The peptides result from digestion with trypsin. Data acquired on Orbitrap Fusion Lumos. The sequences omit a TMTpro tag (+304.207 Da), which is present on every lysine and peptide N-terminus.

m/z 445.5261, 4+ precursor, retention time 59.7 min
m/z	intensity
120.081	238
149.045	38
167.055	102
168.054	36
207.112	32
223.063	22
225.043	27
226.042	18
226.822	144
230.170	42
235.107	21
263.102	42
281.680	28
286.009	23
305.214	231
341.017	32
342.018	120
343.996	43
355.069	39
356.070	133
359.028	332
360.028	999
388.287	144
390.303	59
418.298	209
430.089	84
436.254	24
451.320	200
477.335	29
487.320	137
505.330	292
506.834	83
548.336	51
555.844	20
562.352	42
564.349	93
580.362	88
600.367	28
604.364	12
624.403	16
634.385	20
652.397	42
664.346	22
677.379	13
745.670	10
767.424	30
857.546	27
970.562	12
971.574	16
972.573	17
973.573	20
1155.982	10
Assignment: LSFDKEK
How sure: 99%
Other possibilities: nothing close
Formula: C63[13C]21H138N12[15N]6O22; Calculated mass: 1778.0760 Da; Error: -0.4 ppm; Matched intensity: 41%; Backbone bonds with an ion: 6 of 6; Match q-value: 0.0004; Neutral mass: 1778.075 Da
Peak annotations: 120.081 (imm(F)) | 281.680 (y2-H2O++) | 305.214 (cleaved tag) | 390.303 (a1) | 418.298 (b1) | 451.320 (y1) | 477.335 (a2) | 487.320 (b2-H2O) | 505.330 (b2) | 506.834 (y3++) | 562.352 (y2-H2O) | 564.349 (y4++) | 580.362 (y2) | 600.367 (b5++) | 624.403 (a3) | 634.385 (b3-H2O) | 652.397 (b3) | 677.379 (int(DKE)) | 767.424 (b4)